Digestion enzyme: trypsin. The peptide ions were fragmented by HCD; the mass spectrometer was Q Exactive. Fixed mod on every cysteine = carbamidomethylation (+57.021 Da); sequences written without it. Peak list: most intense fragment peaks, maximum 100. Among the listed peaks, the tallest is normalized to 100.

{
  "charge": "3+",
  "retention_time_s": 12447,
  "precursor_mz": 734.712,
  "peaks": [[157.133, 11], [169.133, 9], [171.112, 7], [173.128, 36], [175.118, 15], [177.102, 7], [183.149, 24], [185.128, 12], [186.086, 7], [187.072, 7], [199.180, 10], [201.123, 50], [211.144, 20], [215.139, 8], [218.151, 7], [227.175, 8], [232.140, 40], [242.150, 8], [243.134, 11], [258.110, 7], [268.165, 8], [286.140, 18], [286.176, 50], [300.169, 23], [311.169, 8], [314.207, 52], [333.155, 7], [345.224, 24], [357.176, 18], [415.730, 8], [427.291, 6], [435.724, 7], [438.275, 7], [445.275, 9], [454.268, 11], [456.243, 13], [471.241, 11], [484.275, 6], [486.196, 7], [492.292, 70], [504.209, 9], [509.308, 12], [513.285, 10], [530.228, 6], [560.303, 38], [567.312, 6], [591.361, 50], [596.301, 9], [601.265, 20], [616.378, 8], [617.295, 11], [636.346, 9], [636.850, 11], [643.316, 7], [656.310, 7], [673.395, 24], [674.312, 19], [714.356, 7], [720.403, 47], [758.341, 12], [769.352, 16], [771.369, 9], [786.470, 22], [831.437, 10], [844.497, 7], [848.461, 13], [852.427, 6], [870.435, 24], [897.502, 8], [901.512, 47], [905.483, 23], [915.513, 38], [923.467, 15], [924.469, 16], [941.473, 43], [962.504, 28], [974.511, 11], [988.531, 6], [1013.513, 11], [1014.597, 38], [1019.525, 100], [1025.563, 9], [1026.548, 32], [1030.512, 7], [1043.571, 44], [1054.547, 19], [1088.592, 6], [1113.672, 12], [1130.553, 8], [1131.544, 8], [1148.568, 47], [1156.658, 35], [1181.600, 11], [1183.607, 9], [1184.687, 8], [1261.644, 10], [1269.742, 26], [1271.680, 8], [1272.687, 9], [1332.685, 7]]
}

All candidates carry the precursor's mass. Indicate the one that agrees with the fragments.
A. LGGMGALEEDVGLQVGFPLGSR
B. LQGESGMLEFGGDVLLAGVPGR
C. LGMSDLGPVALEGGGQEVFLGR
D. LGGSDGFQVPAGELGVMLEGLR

Answer: C (LGMSDLGPVALEGGGQEVFLGR). Matched b and y fragment ions: 2 for A, 3 for B, 21 for C and 3 for D.

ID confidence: very high, 99%
Peak annotations: 1019.525 is y10; 492.292 is y4; 591.361 is y5; 720.403 is y6; 1148.568 is y11; 941.473 is b10; 232.140 is y2; 962.504 is y9; 870.435 is b9; 345.224 is y3; 905.483 is y8; 674.312 is b7; 357.176 is int(QEV); 286.140 is int(DLG); 924.469 is b10-H2O M+1; 175.118 is y1; 923.467 is b10-H2O; 848.461 is y7; 617.295 is b6; 831.437 is y7-NH3; 1261.644 is y12; 771.369 is b8; 504.209 is b5; 1183.607 is b12; 415.730 is y7-H2O++; 1131.544 is y11-NH3; 268.165 is int(LGP); 1130.553 is y11-H2O; 656.310 is b7-H2O; 171.112 is b2; 1332.685 is y13; 486.196 is b5-H2O; 852.427 is b9-H2O; 567.312 is int(PVALEG)